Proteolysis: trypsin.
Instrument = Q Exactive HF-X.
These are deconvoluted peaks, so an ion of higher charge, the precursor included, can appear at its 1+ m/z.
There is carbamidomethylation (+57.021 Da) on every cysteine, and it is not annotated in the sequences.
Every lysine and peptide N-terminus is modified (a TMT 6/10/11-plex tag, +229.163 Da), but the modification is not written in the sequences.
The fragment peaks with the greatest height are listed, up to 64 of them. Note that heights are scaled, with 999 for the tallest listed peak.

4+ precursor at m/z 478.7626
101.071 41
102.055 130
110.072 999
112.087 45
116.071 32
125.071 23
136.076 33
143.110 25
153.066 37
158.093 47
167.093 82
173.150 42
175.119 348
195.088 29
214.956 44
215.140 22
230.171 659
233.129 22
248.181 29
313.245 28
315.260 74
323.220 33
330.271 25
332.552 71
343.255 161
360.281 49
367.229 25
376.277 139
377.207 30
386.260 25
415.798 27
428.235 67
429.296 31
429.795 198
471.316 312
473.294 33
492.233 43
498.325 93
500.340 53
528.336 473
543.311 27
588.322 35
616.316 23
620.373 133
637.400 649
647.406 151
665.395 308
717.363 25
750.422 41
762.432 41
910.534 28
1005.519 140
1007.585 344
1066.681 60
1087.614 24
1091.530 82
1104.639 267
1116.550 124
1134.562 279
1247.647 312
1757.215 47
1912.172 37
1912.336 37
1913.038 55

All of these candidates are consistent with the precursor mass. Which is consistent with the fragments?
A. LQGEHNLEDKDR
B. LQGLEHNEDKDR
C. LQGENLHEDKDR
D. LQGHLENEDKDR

LQGHLENEDKDR, labeled D. The b and y ion matches total 6 for A, 7 for B, 6 for C and 10 for D.

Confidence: 0.99
Marked peaks: immonium H (110.072) | intact tag (230.171) | a4 (637.400) | b3 (528.336) | y1 (175.119) | b2 (471.316) | y8 (1247.647) | b4 (665.395) | y7 (1134.562) | b1 (343.255) | y3 (647.406) | y6 (1005.519) | immonium E (102.055) | y7-18 (1116.550) | GH-28 internal (167.093) | a1 (315.260) | a3 (500.340) | y1-17 (158.093) | immonium R-17 (112.087) | immonium Q (101.071) | y4 (762.432) | DKD internal (588.322) | DK internal (473.294) | GH internal (195.088) | EDKD internal (717.363)